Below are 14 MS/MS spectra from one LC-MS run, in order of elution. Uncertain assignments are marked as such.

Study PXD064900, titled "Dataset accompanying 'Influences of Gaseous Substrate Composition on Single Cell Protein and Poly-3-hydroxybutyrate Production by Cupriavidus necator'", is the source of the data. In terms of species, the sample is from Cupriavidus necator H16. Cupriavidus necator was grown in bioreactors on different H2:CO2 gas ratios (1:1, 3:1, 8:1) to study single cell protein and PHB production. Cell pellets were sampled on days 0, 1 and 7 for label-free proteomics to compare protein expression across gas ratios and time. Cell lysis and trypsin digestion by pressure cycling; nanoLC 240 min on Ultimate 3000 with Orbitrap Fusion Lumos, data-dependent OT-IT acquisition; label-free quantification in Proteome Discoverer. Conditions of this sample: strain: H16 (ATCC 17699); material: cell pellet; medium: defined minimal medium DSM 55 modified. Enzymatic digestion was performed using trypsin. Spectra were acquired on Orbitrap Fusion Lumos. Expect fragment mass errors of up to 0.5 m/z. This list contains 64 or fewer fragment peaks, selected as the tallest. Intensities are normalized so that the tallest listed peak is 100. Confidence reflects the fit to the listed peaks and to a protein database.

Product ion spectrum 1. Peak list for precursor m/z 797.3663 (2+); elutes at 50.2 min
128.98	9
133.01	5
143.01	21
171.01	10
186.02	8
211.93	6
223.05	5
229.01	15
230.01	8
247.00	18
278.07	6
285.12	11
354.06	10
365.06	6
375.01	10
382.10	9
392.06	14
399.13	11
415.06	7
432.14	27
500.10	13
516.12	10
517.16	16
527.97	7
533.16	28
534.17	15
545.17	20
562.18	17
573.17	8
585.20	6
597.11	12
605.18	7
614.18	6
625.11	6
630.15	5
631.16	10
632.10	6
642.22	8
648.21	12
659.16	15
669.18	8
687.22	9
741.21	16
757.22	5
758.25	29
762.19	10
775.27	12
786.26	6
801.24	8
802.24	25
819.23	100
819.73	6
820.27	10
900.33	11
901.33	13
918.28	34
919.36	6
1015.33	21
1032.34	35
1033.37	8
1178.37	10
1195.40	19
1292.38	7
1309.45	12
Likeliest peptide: GLNNYNVGNDTGKNN (99%)
Precursor error: +0.1 ppm; Matched intensity: 74%; Stretches of unproven order: G1-L2
Fragment matches:
  133.01 y1
  143.01 a2
  171.01 b2
  229.01 y2-18
  247.00 y2
  285.12 b3
  375.01 y3
  382.10 b4-17
  399.13 b4
  415.06 y4-17
  432.14 y4
  516.12 y5-17
  517.16 y10(2+)
  533.16 y5
  545.17 b5-17
  562.18 b5
  630.15 y6-18
  631.16 y6-17
  648.21 y6
  659.16 b6-17
  757.22 b7-18
  758.25 b7-17
  762.19 y7
  775.27 b7
  801.24 y8-18
  802.24 y8-17
  819.23 y8
  900.33 y9-18
  901.33 y9-17
  918.28 y9
  919.36 y9 iso1
  1015.33 y10-17
  1032.34 y10
  1178.37 y11-17
  1195.40 y11
  1292.38 y12-17
  1309.45 y12

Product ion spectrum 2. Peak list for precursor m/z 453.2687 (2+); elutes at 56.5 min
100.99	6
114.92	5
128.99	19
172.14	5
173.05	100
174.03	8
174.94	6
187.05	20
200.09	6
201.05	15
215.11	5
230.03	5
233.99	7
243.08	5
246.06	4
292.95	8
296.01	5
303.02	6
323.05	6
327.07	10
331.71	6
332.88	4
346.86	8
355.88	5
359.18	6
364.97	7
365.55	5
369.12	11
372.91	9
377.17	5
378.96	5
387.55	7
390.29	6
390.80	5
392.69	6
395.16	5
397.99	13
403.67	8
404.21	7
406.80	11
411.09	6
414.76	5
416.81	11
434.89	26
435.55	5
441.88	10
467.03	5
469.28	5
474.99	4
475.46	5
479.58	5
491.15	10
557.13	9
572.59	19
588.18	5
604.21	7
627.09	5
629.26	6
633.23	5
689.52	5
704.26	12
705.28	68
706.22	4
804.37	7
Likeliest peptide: TVTLSGISK (99%)
Precursor error: -0.1 ppm; Matched intensity: 39%; Stretches of unproven order: G6-I7, S8-K9
Fragment matches:
  128.99 y1-18
  173.05 a2
  201.05 b2
  233.99 y2
  246.06 y5(2+)
  404.21 y4
  491.15 y5
  604.21 y6
  705.28 y7
  706.22 y7 iso1
  804.37 y8

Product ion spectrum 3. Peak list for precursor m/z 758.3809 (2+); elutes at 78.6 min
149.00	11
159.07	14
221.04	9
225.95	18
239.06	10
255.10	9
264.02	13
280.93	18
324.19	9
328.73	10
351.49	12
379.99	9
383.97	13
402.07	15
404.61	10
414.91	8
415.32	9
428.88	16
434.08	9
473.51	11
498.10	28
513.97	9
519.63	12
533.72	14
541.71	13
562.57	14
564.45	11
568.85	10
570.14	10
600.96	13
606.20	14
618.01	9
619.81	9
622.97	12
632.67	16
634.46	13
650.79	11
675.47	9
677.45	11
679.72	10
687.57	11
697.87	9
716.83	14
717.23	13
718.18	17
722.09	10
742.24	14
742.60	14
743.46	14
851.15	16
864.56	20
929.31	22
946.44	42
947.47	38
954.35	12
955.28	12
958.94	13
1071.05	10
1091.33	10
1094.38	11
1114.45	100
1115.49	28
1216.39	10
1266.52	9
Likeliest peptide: ASQDPAPLSFAQQR (60%)
Fragment matches:
  159.07 b2
  383.97 b4-18
  402.07 b4
  570.14 b6
  946.44 y8
  1114.45 y10
  1115.49 y10 iso1

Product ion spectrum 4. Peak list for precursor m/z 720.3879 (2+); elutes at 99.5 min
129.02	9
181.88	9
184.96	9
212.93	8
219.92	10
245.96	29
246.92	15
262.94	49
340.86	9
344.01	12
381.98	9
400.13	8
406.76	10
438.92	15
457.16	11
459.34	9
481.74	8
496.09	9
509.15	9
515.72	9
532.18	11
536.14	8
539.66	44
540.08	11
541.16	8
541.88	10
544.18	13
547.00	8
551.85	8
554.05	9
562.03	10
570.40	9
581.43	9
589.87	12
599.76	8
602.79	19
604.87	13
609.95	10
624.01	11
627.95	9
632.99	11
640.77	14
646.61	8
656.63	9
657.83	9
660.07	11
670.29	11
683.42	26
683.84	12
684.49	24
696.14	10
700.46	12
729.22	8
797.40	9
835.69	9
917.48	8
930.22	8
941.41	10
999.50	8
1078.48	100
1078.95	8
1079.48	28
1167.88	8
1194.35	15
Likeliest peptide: DM[+15.9949]VPQGLLLNAPR (98%)
Precursor error: +0.7 ppm; Matched intensity: 31%; Stretches of unproven order: D1-M2, Q5-L7, N10-R13
Fragment matches:
  262.94 b2
  344.01 b3-18
  457.16 y4
  459.34 b4
  539.66 y10(2+)
  570.40 y5
  683.42 y6
  729.22 a7
  1078.48 y10

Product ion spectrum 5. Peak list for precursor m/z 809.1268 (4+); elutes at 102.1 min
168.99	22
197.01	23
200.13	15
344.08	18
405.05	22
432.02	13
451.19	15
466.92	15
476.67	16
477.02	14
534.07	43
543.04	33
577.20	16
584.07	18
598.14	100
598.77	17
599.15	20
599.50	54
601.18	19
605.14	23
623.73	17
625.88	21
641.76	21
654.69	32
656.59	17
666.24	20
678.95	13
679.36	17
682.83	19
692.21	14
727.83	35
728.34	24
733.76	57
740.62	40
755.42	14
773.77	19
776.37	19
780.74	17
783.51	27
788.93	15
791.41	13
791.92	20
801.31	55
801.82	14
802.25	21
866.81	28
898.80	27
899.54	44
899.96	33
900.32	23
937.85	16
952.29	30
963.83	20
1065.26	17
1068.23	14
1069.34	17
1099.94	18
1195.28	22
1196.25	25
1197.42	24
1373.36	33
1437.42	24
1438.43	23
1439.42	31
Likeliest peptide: M[+15.9949]QEERDFDQIEPVFFSTSNAGGKAPAM[+15.9949]AK (90%)
Precursor error: -0.7 ppm; Matched intensity: 33%; Stretches of unproven order: M1-E3, R5-F7, D8-Q9, P12-V13, F15-K29
Fragment matches:
  200.13 y2-18
  405.05 b3
  476.67 b7(2+)
  534.07 b4
  598.14 b9(2+)
  599.50 y18(3+)
  654.69 b10(2+)
  727.83 y15(2+)
  791.92 y16-18(2+)
  801.31 y16(2+)
  898.80 y18(2+)
  952.29 b7
  1195.28 b9
  1437.42 b11
  1438.43 b11 iso1

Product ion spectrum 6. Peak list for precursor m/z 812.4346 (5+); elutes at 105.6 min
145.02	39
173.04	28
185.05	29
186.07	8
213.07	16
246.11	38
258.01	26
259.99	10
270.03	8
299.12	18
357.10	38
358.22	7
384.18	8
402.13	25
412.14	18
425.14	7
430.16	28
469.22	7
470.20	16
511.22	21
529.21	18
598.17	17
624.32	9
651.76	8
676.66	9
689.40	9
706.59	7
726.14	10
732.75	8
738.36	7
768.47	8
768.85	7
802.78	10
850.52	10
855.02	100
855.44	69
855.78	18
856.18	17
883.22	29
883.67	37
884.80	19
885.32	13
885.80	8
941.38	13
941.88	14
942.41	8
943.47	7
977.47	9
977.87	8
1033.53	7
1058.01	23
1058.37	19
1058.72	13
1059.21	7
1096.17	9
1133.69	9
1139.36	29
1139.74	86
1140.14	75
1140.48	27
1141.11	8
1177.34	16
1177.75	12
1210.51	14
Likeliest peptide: TASGIVIPDNAAEKPDQGEVLAIGPGKKDDKGNNIALDVK (90%)
Precursor error: +0.9 ppm; Matched intensity: 34%; Stretches of unproven order: T1-A2, G4-I5, P8-P15, D16-G18, E19-V20, L21-G32, N33-D38, V39-K40
Fragment matches:
  145.02 a2
  173.04 b2
  246.11 y2
  259.99 b3
  299.12 b4-18
  402.13 a5
  412.14 b5-18
  430.16 b5
  511.22 b6-18
  529.21 b6
  624.32 b7-18
  732.75 b15(2+)
  883.22 b18(2+)
  1033.53 y20(2+)
  1058.37 b32(3+)
  1139.74 y33(3+)
  1177.34 y34(3+)
  1210.51 y35(3+)

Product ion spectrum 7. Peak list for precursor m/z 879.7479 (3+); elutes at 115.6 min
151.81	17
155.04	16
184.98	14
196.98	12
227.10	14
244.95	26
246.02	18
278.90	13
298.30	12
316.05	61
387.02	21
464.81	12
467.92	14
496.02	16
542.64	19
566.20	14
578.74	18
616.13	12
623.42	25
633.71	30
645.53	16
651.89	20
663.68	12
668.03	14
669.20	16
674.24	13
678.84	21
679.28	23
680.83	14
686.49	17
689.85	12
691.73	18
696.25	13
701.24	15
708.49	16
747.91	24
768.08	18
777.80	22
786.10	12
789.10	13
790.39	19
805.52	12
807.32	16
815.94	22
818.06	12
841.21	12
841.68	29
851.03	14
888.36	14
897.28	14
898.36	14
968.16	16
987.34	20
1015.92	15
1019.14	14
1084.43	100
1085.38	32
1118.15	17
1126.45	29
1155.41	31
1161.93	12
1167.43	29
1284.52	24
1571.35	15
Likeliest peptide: DEAAPDAQADAVEAQAPVVDAVEEAR (90%)
Precursor error: +0.6 ppm; Matched intensity: 33%; Stretches of unproven order: D1-E2, P5-Q15, V19-D20, A21-E24, A25-R26
Fragment matches:
  244.95 b2
  246.02 y2
  316.05 b3
  387.02 b4
  542.64 y10(2+)
  674.24 y6
  841.21 a9
  888.36 y8
  987.34 y9
  1084.43 y10
  1085.38 y10 iso1
  1126.45 y22(2+) or a12
  1155.41 y11
  1161.93 y23(2+)

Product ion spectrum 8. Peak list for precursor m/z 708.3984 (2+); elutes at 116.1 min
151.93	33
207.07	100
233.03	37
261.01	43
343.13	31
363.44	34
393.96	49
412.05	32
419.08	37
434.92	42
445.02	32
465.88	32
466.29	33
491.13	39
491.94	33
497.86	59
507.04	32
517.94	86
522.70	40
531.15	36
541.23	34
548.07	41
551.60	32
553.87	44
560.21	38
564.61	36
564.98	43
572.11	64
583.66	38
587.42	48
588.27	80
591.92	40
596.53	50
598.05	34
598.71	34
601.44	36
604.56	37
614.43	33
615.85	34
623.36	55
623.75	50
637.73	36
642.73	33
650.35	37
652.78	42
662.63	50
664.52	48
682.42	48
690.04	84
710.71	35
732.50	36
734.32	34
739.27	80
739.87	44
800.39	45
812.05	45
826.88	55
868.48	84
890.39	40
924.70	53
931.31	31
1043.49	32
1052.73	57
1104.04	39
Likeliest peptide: SFEAIEGPVLVVR (99%)
Precursor error: +0.2 ppm; Matched intensity: 18%; Stretches of unproven order: S1-E3, A4-I5, P8-L10, V11-R13
Fragment matches:
  207.07 a2
  434.92 y8(2+) or b4
  548.07 b5
  682.42 y6
  734.32 b7
  739.27 y7
  868.48 y8
  1043.49 b10
  1052.73 y10

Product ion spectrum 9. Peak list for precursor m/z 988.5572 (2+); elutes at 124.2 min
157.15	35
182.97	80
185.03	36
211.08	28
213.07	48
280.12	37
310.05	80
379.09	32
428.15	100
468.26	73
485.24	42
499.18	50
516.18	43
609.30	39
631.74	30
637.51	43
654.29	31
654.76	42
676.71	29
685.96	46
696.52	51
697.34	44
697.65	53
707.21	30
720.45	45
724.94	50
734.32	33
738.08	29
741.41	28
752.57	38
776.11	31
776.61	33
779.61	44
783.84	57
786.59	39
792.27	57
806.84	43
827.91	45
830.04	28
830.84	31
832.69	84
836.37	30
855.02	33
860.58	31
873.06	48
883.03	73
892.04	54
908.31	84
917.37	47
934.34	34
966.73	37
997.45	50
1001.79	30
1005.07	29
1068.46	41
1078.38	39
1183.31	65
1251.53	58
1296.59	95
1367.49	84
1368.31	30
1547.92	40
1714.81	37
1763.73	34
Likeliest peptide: VLPLSVALDANGEPTAPLAK (99%)
Precursor error: +0.4 ppm; Matched intensity: 28%; Stretches of unproven order: V1-L2, L4-V6, N11-T15, P17-K20
Fragment matches:
  185.03 a2
  213.07 b2
  310.05 b3
  428.15 y4
  499.18 y5
  609.30 b6
  908.31 b9
  997.45 y10
  1068.46 y11
  1183.31 y12
  1296.59 y13
  1367.49 y14
  1368.31 y14 iso1
  1763.73 y18

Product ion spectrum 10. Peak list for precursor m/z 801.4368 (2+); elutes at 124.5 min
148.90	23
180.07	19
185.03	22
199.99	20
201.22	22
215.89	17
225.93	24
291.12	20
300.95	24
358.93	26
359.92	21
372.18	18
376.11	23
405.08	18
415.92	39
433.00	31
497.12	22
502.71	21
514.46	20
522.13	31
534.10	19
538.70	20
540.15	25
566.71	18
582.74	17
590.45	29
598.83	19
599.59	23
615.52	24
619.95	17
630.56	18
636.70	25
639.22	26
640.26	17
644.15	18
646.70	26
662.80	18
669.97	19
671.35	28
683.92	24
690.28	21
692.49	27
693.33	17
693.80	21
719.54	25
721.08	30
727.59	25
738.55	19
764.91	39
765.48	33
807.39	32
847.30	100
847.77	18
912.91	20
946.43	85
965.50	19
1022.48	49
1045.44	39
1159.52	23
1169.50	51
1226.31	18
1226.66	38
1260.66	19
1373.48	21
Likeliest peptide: GGINTNVVPDLVTFR (90%)
Precursor error: +1.1 ppm; Matched intensity: 23%; Stretches of unproven order: G1-N4, P9-L11, V12-R15
Fragment matches:
  199.99 a3
  405.08 y3-18
  522.13 y4
  540.15 b6-17
  639.22 b7-17
  847.30 y7
  946.43 y8
  1045.44 y9
  1159.52 y10
  1260.66 y11

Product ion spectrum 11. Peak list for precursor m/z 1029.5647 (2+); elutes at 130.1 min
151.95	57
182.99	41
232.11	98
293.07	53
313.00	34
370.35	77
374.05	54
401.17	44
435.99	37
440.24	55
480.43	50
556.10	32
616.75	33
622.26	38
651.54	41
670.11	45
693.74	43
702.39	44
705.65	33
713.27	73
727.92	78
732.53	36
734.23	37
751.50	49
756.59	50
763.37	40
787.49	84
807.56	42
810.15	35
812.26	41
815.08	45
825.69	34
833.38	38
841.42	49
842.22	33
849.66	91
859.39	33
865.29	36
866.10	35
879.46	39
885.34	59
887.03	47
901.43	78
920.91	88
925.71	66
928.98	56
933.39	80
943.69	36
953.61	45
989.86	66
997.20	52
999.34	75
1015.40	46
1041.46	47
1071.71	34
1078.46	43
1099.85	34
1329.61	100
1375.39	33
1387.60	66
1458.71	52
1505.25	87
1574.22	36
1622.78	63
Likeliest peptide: ILPIYEGTTAIQANDLIGR (90%)
Precursor error: -0.4 ppm; Matched intensity: 12%; Stretches of unproven order: I1-Y5, G7-A10, I11-I17, G18-R19
Fragment matches:
  232.11 y2
  440.24 y4-18
  999.34 y9
  1329.61 y13
  1458.71 y14

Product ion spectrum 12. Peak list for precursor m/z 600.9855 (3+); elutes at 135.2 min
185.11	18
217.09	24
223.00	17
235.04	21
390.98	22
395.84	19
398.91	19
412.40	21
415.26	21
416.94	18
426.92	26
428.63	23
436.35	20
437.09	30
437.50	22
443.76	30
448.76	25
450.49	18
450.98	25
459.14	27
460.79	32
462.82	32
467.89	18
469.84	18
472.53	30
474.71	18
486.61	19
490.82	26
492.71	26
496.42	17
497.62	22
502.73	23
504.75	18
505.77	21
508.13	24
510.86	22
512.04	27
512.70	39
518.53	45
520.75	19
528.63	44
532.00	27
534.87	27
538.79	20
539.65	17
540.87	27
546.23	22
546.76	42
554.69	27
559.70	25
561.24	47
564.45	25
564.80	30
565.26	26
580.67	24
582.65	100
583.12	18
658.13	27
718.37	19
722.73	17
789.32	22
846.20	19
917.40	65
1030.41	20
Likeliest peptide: SEELAQLIAGEVGM[+15.9949]PIK (90%)
Precursor error: +0.4 ppm; Matched intensity: 16%; Stretches of unproven order: S1-E2, E3-Q6, E11-V12, G13-M14, P15-K17
Fragment matches:
  217.09 b2
  459.14 b4 or y9(2+)
  561.24 y5
  658.13 b6
  722.73 b14(2+)
  789.32 y7
  846.20 y8
  917.40 y9
  1030.41 y10

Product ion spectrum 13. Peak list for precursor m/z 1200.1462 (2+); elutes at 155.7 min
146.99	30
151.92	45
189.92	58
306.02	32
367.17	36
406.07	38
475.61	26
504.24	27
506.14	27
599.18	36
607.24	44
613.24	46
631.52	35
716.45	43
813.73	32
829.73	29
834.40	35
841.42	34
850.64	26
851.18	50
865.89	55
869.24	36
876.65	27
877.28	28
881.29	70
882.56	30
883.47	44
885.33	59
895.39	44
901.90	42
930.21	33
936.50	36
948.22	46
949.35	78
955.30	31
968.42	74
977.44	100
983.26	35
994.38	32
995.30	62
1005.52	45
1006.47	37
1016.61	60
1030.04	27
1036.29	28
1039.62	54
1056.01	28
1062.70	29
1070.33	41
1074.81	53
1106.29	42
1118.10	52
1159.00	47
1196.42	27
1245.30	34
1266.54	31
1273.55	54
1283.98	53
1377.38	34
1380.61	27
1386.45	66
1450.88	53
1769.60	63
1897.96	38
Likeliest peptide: LFELQPGDLIFSGTPEGVGPVVK (90%)
Precursor error: -0.2 ppm; Matched intensity: 15%; Stretches of unproven order: L1-F2, L4-L9, F11-S12, G13-T14, P15-V22
Fragment matches:
  146.99 y1
  613.24 b5-18
  881.29 y9
  1005.52 y20(2+)
  1039.62 y11
  1070.33 y21(2+)
  1273.55 y13
  1386.45 y14

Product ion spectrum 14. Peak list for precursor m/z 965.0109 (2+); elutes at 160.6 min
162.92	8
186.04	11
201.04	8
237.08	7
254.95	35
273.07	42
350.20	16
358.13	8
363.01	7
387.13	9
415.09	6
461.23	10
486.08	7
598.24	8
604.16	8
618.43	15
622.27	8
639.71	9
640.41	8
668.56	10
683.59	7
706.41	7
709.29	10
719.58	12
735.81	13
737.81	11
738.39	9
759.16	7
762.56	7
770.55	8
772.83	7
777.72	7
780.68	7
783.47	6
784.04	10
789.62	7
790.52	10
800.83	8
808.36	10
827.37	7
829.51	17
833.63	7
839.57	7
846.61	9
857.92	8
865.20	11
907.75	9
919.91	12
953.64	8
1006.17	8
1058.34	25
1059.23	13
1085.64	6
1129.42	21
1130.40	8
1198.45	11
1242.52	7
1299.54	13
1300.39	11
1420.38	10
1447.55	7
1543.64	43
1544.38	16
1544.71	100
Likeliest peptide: ANSLPFGLASYVFTNSLK (99%)
Precursor error: +1.5 ppm; Matched intensity: 35%; Stretches of unproven order: A1-N2, P5-F6, S10-Y11, F13-T14, N15-K18
Fragment matches:
  186.04 b2
  254.95 b3-18
  273.07 b3
  358.13 a4
  461.23 y4
  622.27 y11(2+)
  709.29 y6
  783.47 b8-17
  808.36 y7
  1058.34 y9
  1059.23 y9 iso1
  1129.42 y10
  1130.40 y10 iso1
  1242.52 y11
  1299.54 y12
  1300.39 y12 iso1
  1543.64 y14